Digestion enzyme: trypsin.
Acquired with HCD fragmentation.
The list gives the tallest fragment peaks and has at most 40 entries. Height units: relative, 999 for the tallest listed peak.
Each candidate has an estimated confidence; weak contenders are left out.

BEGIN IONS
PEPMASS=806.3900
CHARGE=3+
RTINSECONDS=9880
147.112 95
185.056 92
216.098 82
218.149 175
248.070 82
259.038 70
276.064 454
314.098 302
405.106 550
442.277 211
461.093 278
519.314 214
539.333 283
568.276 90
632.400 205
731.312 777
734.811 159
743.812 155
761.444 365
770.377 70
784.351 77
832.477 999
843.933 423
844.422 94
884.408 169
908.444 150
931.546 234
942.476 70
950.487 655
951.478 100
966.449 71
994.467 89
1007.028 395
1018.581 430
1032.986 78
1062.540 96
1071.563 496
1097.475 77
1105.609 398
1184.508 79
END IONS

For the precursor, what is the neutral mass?
Evaluating 3 × (m/z − 1.00728) gives 2416.148 Da.

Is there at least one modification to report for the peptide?
Yes. What should be reported: carbamidomethylation on C2.

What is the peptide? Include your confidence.
DC(cam)ELGRPGPDSQSSVAEISTIAK - 0.99

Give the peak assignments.
147.112,y1
216.098,int. SQ
218.149,y2
248.070,a2
276.064,b2
405.106,b3
519.314,y5
632.400,y6
731.312,b6
734.811,b14-H2O++
743.812,b14++
761.444,y7
784.351,b15-H2O++
832.477,y8
843.933,y17++
931.546,y9
950.487,y19++
1007.028,y20++
1018.581,y10
1062.540,y21-H2O++
1071.563,y21++
1097.475,b10
1105.609,y11
1184.508,b11